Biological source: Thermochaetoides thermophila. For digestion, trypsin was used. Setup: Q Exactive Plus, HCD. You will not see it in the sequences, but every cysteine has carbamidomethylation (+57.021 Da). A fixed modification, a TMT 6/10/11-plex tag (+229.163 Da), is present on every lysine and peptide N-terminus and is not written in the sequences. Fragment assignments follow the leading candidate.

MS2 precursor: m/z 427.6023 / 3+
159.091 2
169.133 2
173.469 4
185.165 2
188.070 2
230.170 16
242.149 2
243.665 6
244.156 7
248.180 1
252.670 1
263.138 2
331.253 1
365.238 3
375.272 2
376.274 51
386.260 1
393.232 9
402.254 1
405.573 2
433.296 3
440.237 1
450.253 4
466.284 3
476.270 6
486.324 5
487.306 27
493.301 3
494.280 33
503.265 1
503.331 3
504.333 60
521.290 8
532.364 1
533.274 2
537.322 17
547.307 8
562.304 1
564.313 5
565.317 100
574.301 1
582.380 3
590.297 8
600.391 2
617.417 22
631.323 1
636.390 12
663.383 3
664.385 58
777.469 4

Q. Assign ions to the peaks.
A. 376.27 (y1+ +K), 504.33 (y2+ +Q), 252.67 (y2++), 617.42 (y3+ +L), 393.23 (b1+ +Y), 494.28 (b2+ +T), 565.32 (b3+ +A), 664.39 (b4+ +V), 777.47 (b5+ +L), 486.32 (y2-H2O+), 487.31 (y2-NH3+), 244.16 (y2-NH3++), 600.39 (y3-NH3+), 476.27 (b2-H2O+), 547.31 (b3-H2O+), 365.24 (a1+), 466.28 (a2+), 537.32 (a3+), 636.39 (a4+), 242.15 (int LQ), 230.17 (tag ion)

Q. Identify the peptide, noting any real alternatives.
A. YTAVLQK
Confidence: 99%
Other contenders: n/a

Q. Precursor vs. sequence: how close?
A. The expected m/z is 427.6041, making the error -4.3 ppm.